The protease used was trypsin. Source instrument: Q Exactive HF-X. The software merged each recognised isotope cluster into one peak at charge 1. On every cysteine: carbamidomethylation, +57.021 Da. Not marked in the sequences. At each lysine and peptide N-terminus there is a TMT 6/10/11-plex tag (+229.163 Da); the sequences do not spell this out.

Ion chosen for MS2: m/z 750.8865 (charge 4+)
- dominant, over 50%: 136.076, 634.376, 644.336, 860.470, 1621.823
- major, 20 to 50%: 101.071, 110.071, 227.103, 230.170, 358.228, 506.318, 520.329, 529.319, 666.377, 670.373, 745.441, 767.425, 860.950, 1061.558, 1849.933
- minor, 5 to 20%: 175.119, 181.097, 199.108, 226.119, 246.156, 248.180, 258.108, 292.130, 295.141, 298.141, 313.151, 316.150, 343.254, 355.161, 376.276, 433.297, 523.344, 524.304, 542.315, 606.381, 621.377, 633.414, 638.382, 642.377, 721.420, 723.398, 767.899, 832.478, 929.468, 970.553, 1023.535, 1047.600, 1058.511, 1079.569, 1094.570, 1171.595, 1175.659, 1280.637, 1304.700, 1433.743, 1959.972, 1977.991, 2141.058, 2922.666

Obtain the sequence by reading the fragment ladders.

The precursor ion (m/z 750.8865, charge 4+) has a neutral mass of 2999.517 Da.

y-ion ladder, read starting at the C-terminus, from H2O plus a proton (19.018):
y1 376.276: +357.258 = K(+229.16)
y2 433.297: +57.021 = G
y3 520.329: +87.032 = S
y4 633.414: +113.085 = L/I
y(n) 1047.600: +414.186 = a gap, left open
y(n) 1175.659: +128.059 = Q
y(n) 1304.700: +129.041 = E
y(n) 1433.743: +129.043 = E
y(n) 1621.823: +188.080 = a gap that could be G + M, or S + T
y(n) 1849.933: +228.110 = a gap that could be D + L/I, or E + V, or M + P
y(n) 1977.991: +128.058 = Q
y(n) 2141.058: +163.067 = Y
What remains between the final y ion and the whole peptide (MH+)? 859.47 = a gap, left open

b series (read from the N-terminus; start 1.007, a proton):
b1 343.254: +342.247 = L/I with the terminal +229.16
b2 506.318: +163.064 = Y
b3 634.376: +128.058 = Q
b5 860.470: +226.094 = a gap that could be E + P
b6 1023.535: +163.065 = Y
b8 1280.637: +257.102 = a gap that could be A + W, or C(+57.02) + P, or E + Q

The complement of y 1849.933 lies 129.04 from b 1280.637: E
The complement of y 1621.823 lies 99.07 from b 1280.637: V

Partial sequence: LYQ[226.094 Da]YQEV[188.080 Da]EEQ[414.186 Da]LSGK. Any L could be I.

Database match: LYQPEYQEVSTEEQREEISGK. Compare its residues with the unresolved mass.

- PE: calculated 226.095, observed 226.094
- ST: calculated 188.080, observed 188.080
- REE: calculated 414.186, observed 414.186
The whole peptide comes to 2999.513 Da, against 2999.517 measured.

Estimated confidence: secure, 99%
Peak annotations: y1 = 376.276, y2 = 433.297, y3 = 520.329, y4 = 633.414, y7 = 1047.600, y7^2 = 524.304, y8 = 1175.659, y9 = 1304.700, y10 = 1433.743, y11^2 = 767.899, y12 = 1621.823, y13^2 = 860.950, y14 = 1849.933, y15 = 1977.991, y16 = 2141.058, b1 = 343.254, b2 = 506.318, b3 = 634.376, b5 = 860.470, b6 = 1023.535, b8 = 1280.637, y9-17^2 = 644.336, y15-18 = 1959.972, a3 = 606.381, a5 = 832.478, PE-28 internal = 199.108, QP internal = 226.119, PE internal = 227.103, QE internal = 258.108, YQ internal = 292.130, EVS-18 internal = 298.141, EVS internal = 316.150, QPE internal = 355.161, immonium Q = 101.071, immonium Y = 136.076, whole tag = 230.170